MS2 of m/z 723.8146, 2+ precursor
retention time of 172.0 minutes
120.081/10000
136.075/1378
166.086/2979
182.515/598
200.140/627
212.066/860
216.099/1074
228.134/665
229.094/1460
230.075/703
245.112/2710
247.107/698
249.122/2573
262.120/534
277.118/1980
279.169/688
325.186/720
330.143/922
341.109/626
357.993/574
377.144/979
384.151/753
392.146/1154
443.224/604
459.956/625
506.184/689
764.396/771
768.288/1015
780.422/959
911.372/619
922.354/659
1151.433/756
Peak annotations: 166.086 [y1], 279.169 [y2], 277.118 [b2], 392.146 [b3], 506.184 [b4], 768.288 [b6], 922.354 [b8-H2O], 1151.433 [b10-NH3], 249.122 [a2], 200.140 [int NL-CO], 216.099 [int TN], 228.134 [int NL], 229.094 [int NN], 230.075 [int DN], 262.120 [int NF], 330.143 [int TNN], 377.144 [int DNF], 443.224 [int TNNL], 120.081 [immonium F]
Matches:
* FEDNFDATNNLF (99%)
Modified residues: none; Monoisotopic mass: 1445.6099 Da; Error: +3.3 ppm; Bonds covered: 6 of 11; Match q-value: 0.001; Specificity: one end was not made by the enzyme

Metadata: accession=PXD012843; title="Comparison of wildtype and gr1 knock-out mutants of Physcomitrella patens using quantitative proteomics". Organism: Physcomitrium patens. Sample details: material: protonema; treatment: low light; mixed genotypes: wild type background (plastid roGFP2 sensor line) and gr1 knockout. The digest was prepared with trypsin. The spectra come from Q Exactive, and fragmentation was by HCD.